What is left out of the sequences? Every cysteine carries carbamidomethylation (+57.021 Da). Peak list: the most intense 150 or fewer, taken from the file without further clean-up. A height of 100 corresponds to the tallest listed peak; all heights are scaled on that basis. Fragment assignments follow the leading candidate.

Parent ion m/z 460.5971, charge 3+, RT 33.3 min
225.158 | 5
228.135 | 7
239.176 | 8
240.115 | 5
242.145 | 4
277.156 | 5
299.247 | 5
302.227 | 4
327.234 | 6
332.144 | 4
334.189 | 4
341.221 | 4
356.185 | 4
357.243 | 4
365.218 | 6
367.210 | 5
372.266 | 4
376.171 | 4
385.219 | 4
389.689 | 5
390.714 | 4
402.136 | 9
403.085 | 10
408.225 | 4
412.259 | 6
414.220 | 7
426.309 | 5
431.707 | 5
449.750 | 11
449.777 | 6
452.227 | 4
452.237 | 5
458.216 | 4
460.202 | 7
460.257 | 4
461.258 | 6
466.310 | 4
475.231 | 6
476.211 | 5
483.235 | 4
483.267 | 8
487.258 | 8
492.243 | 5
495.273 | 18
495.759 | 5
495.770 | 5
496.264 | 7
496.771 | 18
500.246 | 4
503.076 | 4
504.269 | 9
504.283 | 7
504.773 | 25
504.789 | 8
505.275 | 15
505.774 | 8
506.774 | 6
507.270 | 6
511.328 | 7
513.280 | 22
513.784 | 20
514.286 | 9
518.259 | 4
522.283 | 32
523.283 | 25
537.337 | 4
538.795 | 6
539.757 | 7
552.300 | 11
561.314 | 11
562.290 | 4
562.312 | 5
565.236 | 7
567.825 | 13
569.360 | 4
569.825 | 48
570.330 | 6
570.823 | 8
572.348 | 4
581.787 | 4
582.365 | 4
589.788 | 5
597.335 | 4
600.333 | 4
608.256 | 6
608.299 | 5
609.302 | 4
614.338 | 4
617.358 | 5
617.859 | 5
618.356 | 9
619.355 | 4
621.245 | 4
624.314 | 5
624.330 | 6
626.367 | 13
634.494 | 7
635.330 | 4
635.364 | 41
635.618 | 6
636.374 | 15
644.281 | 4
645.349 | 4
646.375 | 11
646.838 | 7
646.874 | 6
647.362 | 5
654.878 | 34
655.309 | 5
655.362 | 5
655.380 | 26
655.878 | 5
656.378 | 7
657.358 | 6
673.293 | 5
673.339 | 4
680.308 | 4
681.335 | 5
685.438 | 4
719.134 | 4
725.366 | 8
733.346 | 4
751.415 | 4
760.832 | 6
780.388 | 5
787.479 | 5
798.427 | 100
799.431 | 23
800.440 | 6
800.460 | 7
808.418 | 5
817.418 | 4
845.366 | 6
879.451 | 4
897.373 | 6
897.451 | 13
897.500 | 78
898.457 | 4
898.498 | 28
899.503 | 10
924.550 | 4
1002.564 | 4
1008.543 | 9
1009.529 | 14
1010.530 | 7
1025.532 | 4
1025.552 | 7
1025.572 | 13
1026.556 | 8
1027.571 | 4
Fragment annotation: 385.219 y3 +THK, 522.283 y4 +H, 635.364 y5 +I, 798.427 y6 +Y, 897.500 y7 +V, 1025.552 y8 +Q, 513.280 y8++, 569.825 y9++ +L, 626.367 y10++ +L, 654.878 y11++ +G, 582.365 b6, 367.210 y3-H2O, 504.269 y4-H2O, 617.358 y5-H2O, 390.714 y6-H2O++, 1008.543 y8-NH3, 504.283 y8-H2O++, 504.773 y8-NH3++, 561.314 y9-NH3++, 617.859 y10-NH3++, 228.135 int(QV), 277.156 int(YI), 341.221 int(LQV), 376.171 int(HTH), 412.259 int(GLLQ), 504.789 y8-H2O++ iso1, 505.275 y8-NH3++ iso1, 505.774 y8-NH3++ iso2, 513.784 y8++ iso1, 514.286 y8++ iso2, 570.330 y9++ iso1, 655.380 y11++ iso1, 655.878 y11++ iso2, 656.378 y11++ iso3, 799.431 y6 iso1, 800.440 y6 iso2, 898.498 y7 iso1, 899.503 y7 iso2, 1026.556 y8 iso1
Likeliest peptide: AGLLQVYIHTHK (0.99)
Mods: none
Formula: C64H102N18O16
Theoretical neutral mass: 1378.7721 Da
Error: -1.9 ppm
Share of listed intensity explained: 50%
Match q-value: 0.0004
Observed mass: 1378.769 Da
Residues whose order the peaks leave open: T10-K12

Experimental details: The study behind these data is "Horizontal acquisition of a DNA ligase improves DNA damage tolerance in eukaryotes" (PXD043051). organism=Adineta vaga. Sample conditions: material: whole animal soluble protein extract. Protease for the digest: trypsin. Instrument: timsTOF Pro.